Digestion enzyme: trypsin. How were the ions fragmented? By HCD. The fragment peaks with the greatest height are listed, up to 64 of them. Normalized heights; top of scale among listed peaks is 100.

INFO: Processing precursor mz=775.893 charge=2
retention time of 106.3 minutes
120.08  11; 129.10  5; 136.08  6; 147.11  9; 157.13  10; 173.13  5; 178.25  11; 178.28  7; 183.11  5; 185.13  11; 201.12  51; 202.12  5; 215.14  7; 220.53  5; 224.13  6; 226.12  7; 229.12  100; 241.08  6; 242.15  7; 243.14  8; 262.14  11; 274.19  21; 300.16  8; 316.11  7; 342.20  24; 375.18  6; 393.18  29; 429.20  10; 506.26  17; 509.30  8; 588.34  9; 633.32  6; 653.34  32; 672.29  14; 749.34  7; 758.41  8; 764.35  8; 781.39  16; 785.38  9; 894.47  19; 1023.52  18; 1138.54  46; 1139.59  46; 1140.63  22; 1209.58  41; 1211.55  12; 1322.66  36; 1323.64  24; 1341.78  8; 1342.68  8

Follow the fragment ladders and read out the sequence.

The precursor at m/z 775.893, charge 2+, has a neutral mass of 1549.771 Da.

y ladder, read from the C-terminal end, beginning with water plus a proton (19.018):
y1 147.11: +128.09 = K
y2 262.14: +115.03 = D
y3 393.18: +131.04 = M
y4 506.26: +113.08 = L/I
y5 653.34: +147.08 = F
y6 781.39: +128.05 = Q
y7 894.47: +113.08 = L/I
y8 1023.52: +129.05 = E
y9 1138.54: +115.02 = D
y10 1209.58: +71.04 = A
y11 1322.66: +113.08 = L/I
The whole peptide (MH+) lies 228.12 above the last y ion, matching a mass that would fit D + L/I, or E + V

Here is the b series, read from the N-terminus and starting from a proton (1.007):
b2 229.12: +228.11 = a mass that would fit D + L/I, or E + V, or M + P
b3 342.20: +113.08 = L/I

Together the steps give [gap 228.11]LADELQFLMDK, with each open stretch written as its mass. L is written for L/I.

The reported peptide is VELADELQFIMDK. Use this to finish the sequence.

Gap 228.11 -> VE (228.111)
Peptide mass: 1549.770 Da (calculated).

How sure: confident, 99%
Peak labels: 229.12 [b2]; 201.12 [a2]; 1138.54 [y9]; 1209.58 [y10]; 1322.66 [y11]; 653.34 [y5]; 393.18 [y3]; 342.20 [b3]; 894.47 [y7]; 1023.52 [y8]; 506.26 [y4]; 781.39 [y6]; 185.13 [LA internal]; 262.14 [y2]; 120.08 [immonium F]; 157.13 [LA-CO internal]; 429.20 [ELAD internal]; 147.11 [y1]; 243.14 [EL internal]; 764.35 [y6-NH3]; 242.15 [LQ internal]; 215.14 [EL-CO internal]; 129.10 [y1-H2O]